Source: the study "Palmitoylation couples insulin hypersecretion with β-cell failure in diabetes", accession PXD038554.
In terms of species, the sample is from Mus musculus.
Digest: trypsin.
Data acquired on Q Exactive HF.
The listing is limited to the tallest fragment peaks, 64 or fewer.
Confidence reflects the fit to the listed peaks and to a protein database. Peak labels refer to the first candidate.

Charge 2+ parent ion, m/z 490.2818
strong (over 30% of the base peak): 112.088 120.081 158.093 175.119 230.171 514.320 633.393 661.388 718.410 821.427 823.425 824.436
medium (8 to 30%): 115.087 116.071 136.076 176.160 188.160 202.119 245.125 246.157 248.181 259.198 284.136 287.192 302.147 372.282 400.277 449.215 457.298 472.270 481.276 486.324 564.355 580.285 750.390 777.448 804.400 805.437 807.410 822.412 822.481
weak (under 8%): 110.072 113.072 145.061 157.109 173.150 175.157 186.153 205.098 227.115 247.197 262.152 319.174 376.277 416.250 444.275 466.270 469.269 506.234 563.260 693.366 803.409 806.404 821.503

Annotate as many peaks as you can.
- 112.09: imm(R-NH3)
- 120.08: imm(F)
- 145.06: int(GS)
- 157.11: y1-H2O
- 158.09: y1-NH3
- 175.12: y1
- 205.10: int(GF)
- 230.17: intact tag
- 245.13: y2-NH3
- 259.20: a1
- 262.15: y2
- 287.19: b1
- 302.15: y3-NH3
- 319.17: y3
- 372.28: a2
- 400.28: b2
- 449.22: y4-NH3
- 457.30: b3
- 481.28: parent-H2O²⁺
- 486.32: a4
- 506.23: y5-NH3
- 514.32: b4
- 563.26: y6-NH3
- 580.29: y6
- 633.39: a5
- 661.39: b5
- 693.37: y7
- 718.41: b6
- 777.45: a7
- 805.44: b7

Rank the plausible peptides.
(+229.16)-GLGGFGSR
Confidence in the match: firm, 99%